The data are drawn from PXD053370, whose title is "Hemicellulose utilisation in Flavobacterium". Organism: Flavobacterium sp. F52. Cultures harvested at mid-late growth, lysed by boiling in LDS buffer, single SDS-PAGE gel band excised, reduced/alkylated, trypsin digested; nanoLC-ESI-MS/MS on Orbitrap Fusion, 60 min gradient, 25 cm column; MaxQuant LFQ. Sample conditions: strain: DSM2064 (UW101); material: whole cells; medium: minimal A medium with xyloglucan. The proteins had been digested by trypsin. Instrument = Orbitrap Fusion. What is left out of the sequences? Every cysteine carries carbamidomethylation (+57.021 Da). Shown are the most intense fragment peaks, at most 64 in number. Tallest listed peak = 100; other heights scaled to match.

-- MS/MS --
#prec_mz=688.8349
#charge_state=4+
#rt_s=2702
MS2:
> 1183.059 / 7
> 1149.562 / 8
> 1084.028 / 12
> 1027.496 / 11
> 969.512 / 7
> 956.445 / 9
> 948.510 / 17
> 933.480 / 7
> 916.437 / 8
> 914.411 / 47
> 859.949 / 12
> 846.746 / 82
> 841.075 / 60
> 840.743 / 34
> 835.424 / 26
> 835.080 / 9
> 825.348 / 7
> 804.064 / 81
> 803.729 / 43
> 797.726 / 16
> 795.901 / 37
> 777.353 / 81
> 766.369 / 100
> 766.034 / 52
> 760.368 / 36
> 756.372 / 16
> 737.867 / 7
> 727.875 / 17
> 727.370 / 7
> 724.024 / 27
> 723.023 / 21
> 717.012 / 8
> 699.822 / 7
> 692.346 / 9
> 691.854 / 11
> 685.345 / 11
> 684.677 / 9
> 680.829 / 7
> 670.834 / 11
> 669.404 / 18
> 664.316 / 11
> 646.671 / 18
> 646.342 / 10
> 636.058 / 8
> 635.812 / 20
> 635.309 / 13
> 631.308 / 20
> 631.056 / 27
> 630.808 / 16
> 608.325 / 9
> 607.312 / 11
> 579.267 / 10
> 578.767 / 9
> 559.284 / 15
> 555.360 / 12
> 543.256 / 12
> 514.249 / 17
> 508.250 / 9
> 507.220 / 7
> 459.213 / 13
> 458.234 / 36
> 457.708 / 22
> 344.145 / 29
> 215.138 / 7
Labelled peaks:
- 458.234: y4
- 559.284: y5
- 777.353: y7
- 914.411: y8
- 457.708: y8++
- 1027.496: y9
- 514.249: y9++
- 670.834: y12++
- 727.370: y13++
- 795.901: y14++
- 859.949: y15++
- 933.480: y16++
- 646.342: y17+++
- 684.677: y18+++
- 1084.028: y19++
- 723.023: y19+++
- 766.034: y20+++
- 803.729: y21+++
- 846.746: y22+++
- 635.309: y22++++
- 344.145: b3
- 646.671: y17+++ M+1
- 766.369: y20+++ M+1
- 804.064: y21+++ M+1
Hits:
1) DVEIEDDAFKHIEAIIHSMTPGER (very high, 99%)
Intensity explained: 57% | Measured neutral mass: 2751.310 Da | Residues the ladder does not order: D1-V2, E13-I15, S18-M19, P21-R24